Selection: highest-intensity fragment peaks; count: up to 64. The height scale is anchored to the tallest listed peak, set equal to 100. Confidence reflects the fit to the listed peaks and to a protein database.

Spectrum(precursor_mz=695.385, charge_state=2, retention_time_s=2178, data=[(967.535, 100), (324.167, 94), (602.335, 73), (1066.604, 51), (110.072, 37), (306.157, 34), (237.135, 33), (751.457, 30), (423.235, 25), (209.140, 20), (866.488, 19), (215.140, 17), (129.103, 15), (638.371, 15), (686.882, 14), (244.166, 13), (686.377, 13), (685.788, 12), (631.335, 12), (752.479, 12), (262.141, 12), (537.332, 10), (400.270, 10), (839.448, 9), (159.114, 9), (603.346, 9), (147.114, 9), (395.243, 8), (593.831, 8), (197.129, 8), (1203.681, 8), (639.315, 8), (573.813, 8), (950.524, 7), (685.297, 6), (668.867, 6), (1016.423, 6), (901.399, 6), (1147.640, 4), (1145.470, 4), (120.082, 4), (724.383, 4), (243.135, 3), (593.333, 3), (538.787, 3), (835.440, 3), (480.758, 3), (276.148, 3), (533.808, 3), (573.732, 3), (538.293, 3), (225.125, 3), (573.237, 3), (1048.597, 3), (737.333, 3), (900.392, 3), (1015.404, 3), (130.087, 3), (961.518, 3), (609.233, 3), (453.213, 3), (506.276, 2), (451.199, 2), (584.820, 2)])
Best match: SVHVTDLTHRPK
Assignment confidence: 0.99
Mods: none | Bond coverage: 10 of 11 | Species: Homo sapiens | Order taken from the database: S1-V2
Fragment matches:
110.07 → imm H
129.10 → y1-H2O
130.09 → y1-NH3
147.11 → y1
159.11 → a2
197.13 → internal LT-H2O
209.14 → internal VH-CO
215.14 → internal LT
237.14 → internal VH
244.17 → y2
306.16 → b3-H2O
324.17 → b3
395.24 → a4
400.27 → y3
423.24 → b4
453.21 → internal HVTD
506.28 → b5-H2O
533.81 → y9++
537.33 → y4
573.81 → b10++
593.33 → y10-H2O++
593.83 → y10-NH3++
602.34 → y10++
638.37 → y5
639.32 → b6
686.38 → precursor-H2O++
686.88 → precursor-NH3++
751.46 → y6
835.44 → b8-H2O
866.49 → y7
950.52 → y8-NH3
967.54 → y8
1048.60 → y9-H2O
1066.60 → y9
1203.68 → y10

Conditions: Sample species: Homo sapiens. Fragmentation method: HCD.